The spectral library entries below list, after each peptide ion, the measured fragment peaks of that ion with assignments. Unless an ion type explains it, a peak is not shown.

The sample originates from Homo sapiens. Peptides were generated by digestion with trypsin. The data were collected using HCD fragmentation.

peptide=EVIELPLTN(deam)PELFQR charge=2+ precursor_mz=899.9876
    (102.055 5.3) "a1"
    (120.081 36.4) "immonium F"
    (175.119 11.6) "y1"
    (183.149 13.7) "int LP-CO"
    (187.144 14.3) "int LT-CO"
    (197.129 4.6) "int LT-H2O"
    (201.123 23.6) "a2"
    (211.143 5.3) "int LP"
    (213.087 4.1) "int N(deam)P"
    (215.139 15.8) "int LT"
    (227.102 3.9) "int PE"
    (229.118 37.7) "b2"
    (233.164 14.6) "int LF-CO"
    (243.134 36.8) "int IE"
    (261.159 15.5) "int LF"
    (324.192 16.5) "b3-H2O"
    (342.204 17.2) "b3"
    (356.218 10.6) "int IEL"
    (453.234 14.6) "b4-H2O"
    (471.243 30.5) "b4"
    (563.330 3.6) "y4"
    (584.330 4.7) "b5"
    (608.322 4.2) "y10 2+"
    (692.363 4.5) "y5"
    (789.428 59.8) "y6"
    (904.445 11.3) "y7"
    (1215.636 100.0) "y10"
    (1328.706 12.6) "y11"
    (1457.756 4.5) "y12"
Assignment confidence: 0.99